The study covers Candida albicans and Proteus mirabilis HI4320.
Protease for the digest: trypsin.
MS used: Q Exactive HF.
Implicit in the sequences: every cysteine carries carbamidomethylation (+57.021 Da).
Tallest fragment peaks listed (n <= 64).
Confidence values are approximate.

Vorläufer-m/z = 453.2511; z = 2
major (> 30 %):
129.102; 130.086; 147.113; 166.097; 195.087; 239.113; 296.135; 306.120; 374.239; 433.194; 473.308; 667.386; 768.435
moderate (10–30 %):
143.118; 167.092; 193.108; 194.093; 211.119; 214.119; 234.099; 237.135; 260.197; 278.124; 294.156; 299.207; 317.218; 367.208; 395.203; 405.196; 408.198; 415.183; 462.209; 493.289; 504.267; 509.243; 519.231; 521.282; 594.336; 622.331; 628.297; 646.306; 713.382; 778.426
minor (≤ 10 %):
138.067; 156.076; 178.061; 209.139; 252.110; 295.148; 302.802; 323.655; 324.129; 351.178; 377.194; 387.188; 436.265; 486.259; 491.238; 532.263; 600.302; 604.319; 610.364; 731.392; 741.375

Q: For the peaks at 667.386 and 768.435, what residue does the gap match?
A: The match is threonine (T): gap 101.049, residue mass 101.048.

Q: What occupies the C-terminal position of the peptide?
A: Lysine, symbol K.

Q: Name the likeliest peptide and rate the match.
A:
#1 HTGHVGGIK: near certain

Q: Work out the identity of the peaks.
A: 129.102 (y(1)-H2O), 130.086 (y(1)-NH3), 147.113 (y(1)), 167.092 (int. GH-CO), 195.087 (int. GH), 209.139 (int. HV-CO), 211.119 (a(2)), 214.119 (int. VGG), 237.135 (int. HV), 239.113 (b(2)), 260.197 (y(2)), 278.124 (b(3)-H2O), 294.156 (int. GHV), 295.148 (b(6)(2+)), 296.135 (b(3)), 299.207 (y(3)-H2O), 317.218 (y(3)), 323.655 (b(7)(2+)), 351.178 (int. GHVG), 374.239 (y(4)), 395.203 (int. TGHV), 405.196 (a(4)), 415.183 (b(4)-H2O), 433.194 (b(4)), 473.308 (y(5)), 504.267 (a(5)), 532.263 (b(5)), 610.364 (y(6)), 628.297 (b(7)-H2O), 646.306 (b(7)), 667.386 (y(7)), 741.375 (b(8)-H2O), 768.435 (y(8))

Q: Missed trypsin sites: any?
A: No, none.

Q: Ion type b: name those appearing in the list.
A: b2, b3, b4, b5, b6 and b7.

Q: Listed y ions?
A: y1, y2, y3, y4, y5, y6, y7 and y8.